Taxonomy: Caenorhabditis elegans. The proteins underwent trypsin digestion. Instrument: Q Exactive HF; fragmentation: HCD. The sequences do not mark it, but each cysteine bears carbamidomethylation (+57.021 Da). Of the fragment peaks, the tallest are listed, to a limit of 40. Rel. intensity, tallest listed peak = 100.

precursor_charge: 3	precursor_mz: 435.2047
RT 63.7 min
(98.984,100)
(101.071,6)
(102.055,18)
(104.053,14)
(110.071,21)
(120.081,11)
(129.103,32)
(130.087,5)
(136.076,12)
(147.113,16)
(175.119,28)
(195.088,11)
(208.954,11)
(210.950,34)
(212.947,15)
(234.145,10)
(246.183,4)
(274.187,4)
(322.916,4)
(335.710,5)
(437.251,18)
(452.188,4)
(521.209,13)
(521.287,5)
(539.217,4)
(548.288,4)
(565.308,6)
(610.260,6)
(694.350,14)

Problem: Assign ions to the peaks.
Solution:
175.119 y1
274.187 y2
437.251 y3
565.308 y4
694.350 y5
195.088 b2
452.188 b5
539.217 b6
610.260 b7
548.288 y4-NH3
521.209 b6-H2O
101.071 Q immonium
102.055 E immonium
110.071 H immonium
136.076 Y immonium

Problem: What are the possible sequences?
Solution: HGAGESAEQYVR (99%)

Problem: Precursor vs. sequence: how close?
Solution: Calculation gives m/z 435.2057, hence an error of -2.3 ppm.